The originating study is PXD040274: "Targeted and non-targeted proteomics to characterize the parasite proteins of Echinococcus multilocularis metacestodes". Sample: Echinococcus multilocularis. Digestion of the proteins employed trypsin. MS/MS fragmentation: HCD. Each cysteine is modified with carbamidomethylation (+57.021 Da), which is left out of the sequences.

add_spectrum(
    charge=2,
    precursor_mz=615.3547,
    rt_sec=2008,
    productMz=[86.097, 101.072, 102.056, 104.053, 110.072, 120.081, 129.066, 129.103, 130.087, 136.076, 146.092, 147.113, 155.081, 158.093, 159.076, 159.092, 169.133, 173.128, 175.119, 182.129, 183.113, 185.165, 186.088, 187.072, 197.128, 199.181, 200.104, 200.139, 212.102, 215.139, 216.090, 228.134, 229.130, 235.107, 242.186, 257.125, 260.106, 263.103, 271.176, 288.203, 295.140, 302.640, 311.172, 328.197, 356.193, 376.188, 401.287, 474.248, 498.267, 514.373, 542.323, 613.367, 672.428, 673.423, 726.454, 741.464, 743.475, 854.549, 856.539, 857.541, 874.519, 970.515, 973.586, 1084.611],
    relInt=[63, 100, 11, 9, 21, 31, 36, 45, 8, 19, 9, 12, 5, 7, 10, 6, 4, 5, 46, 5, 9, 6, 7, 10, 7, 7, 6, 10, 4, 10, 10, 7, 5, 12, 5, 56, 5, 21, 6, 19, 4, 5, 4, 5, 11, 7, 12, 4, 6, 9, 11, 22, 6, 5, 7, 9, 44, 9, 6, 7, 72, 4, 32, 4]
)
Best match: GAQVMQTLILR
Confidence in the match: confident, 99%
PTMs: none | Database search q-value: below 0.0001 | Protein match: RhoGAP (EmuJ_001146600, A0A068YNS9) | Location: 380-390 | Neutral mass: 1228.695 Da
Peak identities: 86.10 -> Imm-L/I | 101.07 -> a2 | 104.05 -> Imm-M | 129.07 -> b2 | 158.09 -> y1-NH3 | 175.12 -> y1 | 197.13 -> internal TL-H2O | 200.10 -> internal AQ | 200.14 -> internal QV-CO | 215.14 -> internal TL | 228.13 -> internal QV | 229.13 -> a3 | 257.13 -> b3 | 260.11 -> internal MQ | 271.18 -> y2-NH3 | 288.20 -> y2 | 328.20 -> a4 | 356.19 -> b4 | 401.29 -> y3 | 514.37 -> y4 | 542.32 -> y9-H2O++ | 726.45 -> y6-NH3 | 743.48 -> y6 | 874.52 -> y7 | 973.59 -> y8 | 1084.61 -> y9-NH3